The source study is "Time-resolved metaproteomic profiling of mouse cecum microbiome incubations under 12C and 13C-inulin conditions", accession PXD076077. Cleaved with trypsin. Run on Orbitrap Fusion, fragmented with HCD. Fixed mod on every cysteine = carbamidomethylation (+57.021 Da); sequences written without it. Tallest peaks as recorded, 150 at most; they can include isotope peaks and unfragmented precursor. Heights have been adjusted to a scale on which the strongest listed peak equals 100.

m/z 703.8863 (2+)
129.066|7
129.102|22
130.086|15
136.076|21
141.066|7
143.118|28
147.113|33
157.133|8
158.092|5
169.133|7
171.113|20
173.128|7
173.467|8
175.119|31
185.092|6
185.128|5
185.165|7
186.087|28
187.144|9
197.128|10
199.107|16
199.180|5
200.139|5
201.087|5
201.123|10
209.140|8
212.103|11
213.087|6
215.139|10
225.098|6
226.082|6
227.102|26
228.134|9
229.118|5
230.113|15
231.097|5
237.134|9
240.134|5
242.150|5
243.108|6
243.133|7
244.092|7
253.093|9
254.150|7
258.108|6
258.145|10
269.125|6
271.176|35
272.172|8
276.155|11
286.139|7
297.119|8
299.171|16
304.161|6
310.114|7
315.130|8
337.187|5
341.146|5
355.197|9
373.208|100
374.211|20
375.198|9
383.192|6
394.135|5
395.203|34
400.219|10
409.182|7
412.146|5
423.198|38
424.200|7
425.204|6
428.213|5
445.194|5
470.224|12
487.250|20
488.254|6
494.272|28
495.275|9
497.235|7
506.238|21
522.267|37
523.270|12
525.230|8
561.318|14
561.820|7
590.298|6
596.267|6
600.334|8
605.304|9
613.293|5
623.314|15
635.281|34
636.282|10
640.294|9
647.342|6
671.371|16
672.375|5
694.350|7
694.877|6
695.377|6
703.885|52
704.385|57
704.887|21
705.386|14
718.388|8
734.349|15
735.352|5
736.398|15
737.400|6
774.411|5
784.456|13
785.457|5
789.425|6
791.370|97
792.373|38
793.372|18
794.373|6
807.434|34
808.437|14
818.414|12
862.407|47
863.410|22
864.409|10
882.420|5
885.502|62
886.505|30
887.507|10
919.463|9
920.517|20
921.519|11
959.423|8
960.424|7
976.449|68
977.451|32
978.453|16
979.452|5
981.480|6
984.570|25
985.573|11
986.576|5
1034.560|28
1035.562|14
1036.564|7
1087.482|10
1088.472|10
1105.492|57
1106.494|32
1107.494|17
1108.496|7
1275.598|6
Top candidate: LGDHVTLALNPEK
Chance of being right: 99%
Mods: none; Mass error: +1.1 ppm; Intensity explained: 47%; Cleavages seen: 12 of 12; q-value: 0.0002; Order taken from the database: none
Peak labels: 373.208 y3+, 885.502 y8+, 704.385 precursor++ isotope, 703.885 precursor++, 423.198 b4+, 522.267 b5+, 807.434 b8+, 395.203 a4+, 147.113 y1+, 886.505 y8+ isotope, 494.272 a5+, 1034.560 b10+, 143.118 a2+, 984.570 y9+, 129.102 y1-H2O+, 704.887 precursor++ 2nd isotope, 487.250 y4+, 171.113 b2+, 374.211 y3+ isotope, 920.517 b9+, 671.371 y6+, 299.171 int ALN, 736.398 b7+, 623.314 b6+, 130.086 y1-NH3+, 808.437 b8+ isotope, 561.318 y10++, 705.386 precursor++ 3rd isotope, 1035.562 b10+ isotope, 784.456 y7+, 470.224 y4-NH3+, 523.270 b5+ isotope, 921.519 b9+ isotope, 985.573 y9+ isotope, 276.155 y2+, 258.145 a3+, 887.507 y8+ 2nd isotope, 355.197 y3-H2O+, 495.275 a5+ isotope, 605.304 b6-H2O+, 718.388 b7-H2O+, 600.334 y5+, 409.182 int GDHV, 1036.564 b10+ 2nd isotope, 424.200 b4+ isotope, 561.820 y10++ isotope, 310.114 int GDH, 286.139 b3+, 647.342 y12++, 737.400 b7+ isotope, 694.877 precursor-H2O++, 488.254 y4+ isotope, 789.425 b8-H2O+, 695.377 precursor-H2O++ isotope, 341.146 int NPE, 672.375 y6+ isotope, 986.576 y9+ 2nd isotope, 785.457 y7+ isotope